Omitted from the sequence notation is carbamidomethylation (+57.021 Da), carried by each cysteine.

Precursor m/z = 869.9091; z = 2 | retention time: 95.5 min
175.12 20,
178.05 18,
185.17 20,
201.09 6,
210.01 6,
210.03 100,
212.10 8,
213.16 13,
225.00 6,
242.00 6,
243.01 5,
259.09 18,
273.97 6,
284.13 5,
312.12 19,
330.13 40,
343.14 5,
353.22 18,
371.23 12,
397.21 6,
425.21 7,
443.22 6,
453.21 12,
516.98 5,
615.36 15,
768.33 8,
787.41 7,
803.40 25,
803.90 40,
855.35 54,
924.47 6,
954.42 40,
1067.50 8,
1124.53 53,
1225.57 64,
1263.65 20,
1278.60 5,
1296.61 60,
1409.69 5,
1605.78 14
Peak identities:
175.12 → y1 +R
453.21 → y3 +YD
768.33 → y6 +AED
855.35 → y7 +S
954.42 → y8 +V
1067.50 → y9 +L
1124.53 → y10 +G
1225.57 → y11 +T
1296.61 → y12 +A
1409.69 → y13 +L
259.09 → b2 +EE
330.13 → b3 +A
443.22 → b4 +L
1278.60 → y12-H2O
312.12 → b3-H2O
425.21 → b4-H2O
185.17 → int LV-CO
201.09 → int EA
213.16 → int LV
371.23 → int TGLV
Suggested sequence: EEALATGLVSAEDYDR - near certain
Mods: none
Formula: C73H115N19O30
Matched intensity: 59%
Neutral mass: 1737.804 Da

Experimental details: The protein sample was treated with trypsin for digestion. Spectra from Q Exactive.